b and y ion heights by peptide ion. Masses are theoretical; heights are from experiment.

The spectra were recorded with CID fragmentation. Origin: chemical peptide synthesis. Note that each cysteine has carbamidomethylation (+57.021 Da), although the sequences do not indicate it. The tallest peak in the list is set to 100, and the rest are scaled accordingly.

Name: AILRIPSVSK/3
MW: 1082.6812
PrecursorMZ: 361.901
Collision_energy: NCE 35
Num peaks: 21
147.113 1 y1
167.110 1 y3^2+
185.128 9 b2
227.660 1 b4^2+
234.145 1 y2
259.153 3 y5^2+
284.202 2 b5^2+
298.213 1 b3
315.695 1 y6^2+
332.729 1 b6^2+
333.213 1 y3
376.245 1 b7^2+
393.745 3 y7^2+
420.245 1 y4
425.779 1 b8^2+
450.287 100 y8^2+
454.314 1 b4
506.829 2 y9^2+
517.298 3 y5
567.398 1 b5
630.382 1 y6

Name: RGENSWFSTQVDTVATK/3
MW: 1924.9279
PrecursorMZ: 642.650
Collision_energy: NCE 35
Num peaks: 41
214.130 1 b2
229.111 1 b4^2+
248.160 6 y2
260.160 3 y5^2+
319.198 13 y3
343.172 3 b3
365.667 5 b6^2+
367.208 2 y7^2+
418.266 7 y4
431.237 6 y8^2+
439.201 16 b7^2+
457.215 7 b4
481.761 11 y9^2+
482.717 6 b8^2+
519.314 10 y5
525.277 16 y10^2+
544.247 12 b5
597.270 44 b10^2+
634.341 48 y6
646.805 7 b11^2+
691.851 6 y12^2+
730.327 25 b6
733.409 54 y7
735.367 8 y13^2+
754.842 9 b13^2+
792.389 6 y14^2+
804.376 30 b14^2+
839.895 36 b15^2+
856.910 19 y15^2+
861.468 100 y8
877.395 29 b7
885.421 4 y16^2+
890.418 38 b16^2+
962.515 7 y9
964.427 9 b8
1049.547 10 y10
1065.475 3 b9
1193.533 3 b10
1196.616 4 y11
1292.602 1 b11
1607.745 1 b14

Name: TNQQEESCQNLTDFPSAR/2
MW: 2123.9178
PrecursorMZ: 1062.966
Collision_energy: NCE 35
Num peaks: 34
333.188 2 y3
344.156 1 b3
430.241 97 y4
472.215 4 b4
577.309 100 y5
601.258 7 b5
654.804 1 y11^2+
692.336 47 y6
698.320 1 y12^2+
730.300 9 b6
793.384 80 y7
817.332 5 b7
891.392 8 y15^2+
906.468 24 y8
955.421 24 y16^2+
977.363 7 b8
1012.442 2 y17^2+
1020.511 33 y9
1105.422 9 b9
1148.569 17 y10
1219.464 10 b10
1308.600 22 y11
1332.548 41 b11
1395.632 45 y12
1433.596 19 b12
1524.675 27 y13
1548.623 55 b13
1653.717 15 y14
1695.692 55 b14
1781.776 7 y15
1792.744 3 b15
1879.776 3 b16
1909.834 1 y16
1950.813 7 b17

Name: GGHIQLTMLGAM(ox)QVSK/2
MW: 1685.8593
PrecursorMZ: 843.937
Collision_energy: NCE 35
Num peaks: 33
252.109 9 b3
333.213 7 y3
365.193 42 b4
425.229 7 y8^2+
461.272 16 y4
476.258 9 b9^2+
493.252 42 b5
540.287 15 b11^2+
541.273 4 y10^2+
606.336 65 b6
608.307 16 y5
679.344 29 y6
707.383 41 b7
718.386 15 y13^2+
727.368 17 b14^2+
736.366 100 y7
770.884 41 b15^2+
786.915 55 y14^2+
815.426 100 y15^2+
838.424 1 b8
849.450 9 y8
951.508 82 b9
980.490 37 y9
1008.530 29 b10
1079.567 26 b11
1081.538 86 y10
1194.622 48 y11
1226.602 17 b12
1322.681 56 y12
1354.661 20 b13
1435.765 29 y13
1453.729 27 b14
1540.761 9 b15